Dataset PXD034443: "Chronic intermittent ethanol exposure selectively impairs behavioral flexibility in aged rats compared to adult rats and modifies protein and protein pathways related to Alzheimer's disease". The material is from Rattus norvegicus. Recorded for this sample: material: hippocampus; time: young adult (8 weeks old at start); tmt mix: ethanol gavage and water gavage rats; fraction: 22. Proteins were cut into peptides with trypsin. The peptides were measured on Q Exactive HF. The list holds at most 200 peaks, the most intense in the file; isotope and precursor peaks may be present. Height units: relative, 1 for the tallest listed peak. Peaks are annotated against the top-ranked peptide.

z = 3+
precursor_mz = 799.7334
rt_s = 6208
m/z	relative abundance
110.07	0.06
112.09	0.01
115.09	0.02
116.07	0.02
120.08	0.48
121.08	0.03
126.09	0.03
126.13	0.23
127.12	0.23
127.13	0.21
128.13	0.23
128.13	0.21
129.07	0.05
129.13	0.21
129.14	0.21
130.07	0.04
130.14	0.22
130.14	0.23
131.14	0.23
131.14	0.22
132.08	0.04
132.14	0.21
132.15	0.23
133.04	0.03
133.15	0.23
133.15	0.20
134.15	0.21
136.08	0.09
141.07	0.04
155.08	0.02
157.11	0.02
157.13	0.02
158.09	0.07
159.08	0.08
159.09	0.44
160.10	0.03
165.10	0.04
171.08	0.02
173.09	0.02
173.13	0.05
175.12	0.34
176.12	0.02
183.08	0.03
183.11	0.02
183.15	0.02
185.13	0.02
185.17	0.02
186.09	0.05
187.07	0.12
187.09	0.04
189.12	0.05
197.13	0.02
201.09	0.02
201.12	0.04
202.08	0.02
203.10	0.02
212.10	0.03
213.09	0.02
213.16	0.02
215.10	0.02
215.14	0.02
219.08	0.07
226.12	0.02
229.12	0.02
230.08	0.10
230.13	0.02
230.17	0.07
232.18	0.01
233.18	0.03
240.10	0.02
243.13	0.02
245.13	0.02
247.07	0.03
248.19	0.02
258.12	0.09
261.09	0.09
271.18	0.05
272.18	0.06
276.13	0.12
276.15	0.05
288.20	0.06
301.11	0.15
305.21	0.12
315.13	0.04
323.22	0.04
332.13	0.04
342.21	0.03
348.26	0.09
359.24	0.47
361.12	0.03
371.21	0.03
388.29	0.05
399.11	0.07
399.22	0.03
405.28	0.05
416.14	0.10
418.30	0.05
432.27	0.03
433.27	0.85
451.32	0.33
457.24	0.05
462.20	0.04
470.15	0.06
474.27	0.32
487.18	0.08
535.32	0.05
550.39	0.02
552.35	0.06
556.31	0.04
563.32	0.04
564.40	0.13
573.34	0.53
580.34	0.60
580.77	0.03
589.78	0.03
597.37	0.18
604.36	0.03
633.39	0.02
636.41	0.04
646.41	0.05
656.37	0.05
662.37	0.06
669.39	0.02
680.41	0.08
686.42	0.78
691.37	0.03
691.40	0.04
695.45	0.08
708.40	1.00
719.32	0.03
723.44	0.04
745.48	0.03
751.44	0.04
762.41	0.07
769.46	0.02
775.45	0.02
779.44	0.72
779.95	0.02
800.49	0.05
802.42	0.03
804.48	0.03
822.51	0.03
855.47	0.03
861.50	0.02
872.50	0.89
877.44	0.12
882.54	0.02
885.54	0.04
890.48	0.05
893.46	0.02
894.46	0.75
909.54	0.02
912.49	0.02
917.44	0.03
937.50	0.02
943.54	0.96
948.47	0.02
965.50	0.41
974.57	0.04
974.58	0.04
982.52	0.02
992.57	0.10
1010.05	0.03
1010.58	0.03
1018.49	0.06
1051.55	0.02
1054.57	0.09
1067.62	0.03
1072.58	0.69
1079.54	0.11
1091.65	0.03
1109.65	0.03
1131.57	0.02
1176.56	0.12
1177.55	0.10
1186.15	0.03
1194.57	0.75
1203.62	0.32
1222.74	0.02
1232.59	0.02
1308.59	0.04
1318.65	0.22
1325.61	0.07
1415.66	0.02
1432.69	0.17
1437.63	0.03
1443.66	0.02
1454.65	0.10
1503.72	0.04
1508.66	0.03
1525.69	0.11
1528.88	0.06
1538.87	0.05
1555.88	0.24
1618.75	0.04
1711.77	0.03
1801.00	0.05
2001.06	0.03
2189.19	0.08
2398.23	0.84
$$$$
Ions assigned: imm(R-NH3) 112.09 | imm(F) 120.08 | imm(F)+i 121.08 | reporter 126.13 | reporter 127.12 | reporter 127.13 | reporter 128.13 | reporter 128.13 | reporter 129.13 | reporter 129.14 | reporter 130.14 | reporter 130.14 | reporter 131.14 | reporter 131.14 | reporter 132.14 | reporter 132.15 | reporter 133.15 | reporter 133.15 | reporter 134.15 | y1-H2O 157.11 | int. AL-CO 157.13 | y1-NH3 158.09 | int. AD-CO 159.08 | imm(W) 159.09 | imm(W)+i 160.10 | int. EA-CO 173.09 | y1 175.12 | y1+i 176.12 | int. EA-H2O 183.08 | int. AL 185.13 | int. LV-CO 185.17 | int. AN 186.09 | int. AD 187.07 | int. EA 201.09 | int. ND-CO 202.08 | int. LV 213.16 | int. VD 215.10 | int. DM-CO 219.08 | int. ND 230.08 | int. AW-CO 230.13 | int. DM 247.07 | int. AW 258.12 | int. ME 261.09 | y2-NH3 271.18 | int. FQ 276.13 | y2 288.20 | int. DAN 301.11 | tag ion 305.21 | int. QAD 315.13 | int. MEA 332.13 | y3-NH3 342.21 | y3 359.24 | int. NDM 361.12 | int. AWL 371.21 | int. LVDA 399.22 | a1 405.28 | int. DAND 416.14 | b1 433.27 | y4-NH3 457.24 | int. FQAD 462.20 | y4 474.27 | a2 552.35 | y5-NH3 556.31 | b2-NH3 563.32 | y5 573.34 | b2 580.34 | y6-NH3 669.39 | a3 680.41 | y6 686.42 | b3-NH3 691.37 | b3 708.40 | a4 751.44 | b4-NH3 762.41 | b4 779.44 | y7-NH3 855.47 | y7 872.50 | b5-NH3 877.44 | b5 894.46 | a6 937.50 | y8 943.54 | b6-NH3 948.47 | b6 965.50 | a7 1051.55 | y9-H2O 1054.57 | y9 1072.58 | b7 1079.54 | b8-H2O 1176.56 | b8-NH3 1177.55 | b8 1194.57 | y10 1203.62 | b9-NH3 1308.59 | y11 1318.65 | b9 1325.61 | y12-NH3 1415.66 | y12 1432.69 | b10-NH3 1437.63 | b10 1454.65 | y13 1503.72 | b11-NH3 1508.66 | b11 1525.69 | y14 1618.75 | b12 1711.77
Interpretation: [TMTpro]-QFQADANDMEAWLVDALR
Match confidence: almost certain, 99%
Could also be: nothing close
Molecular formula: C99[13C]7H162N26[15N]2O33S
Matched intensity: 79%
Cleavages seen: 17 of 17
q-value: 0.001
Protein's organism: Rattus norvegicus
Neutral mass: 2396.178 Da
Termini: one end was not made by the enzyme
Order taken from the database: none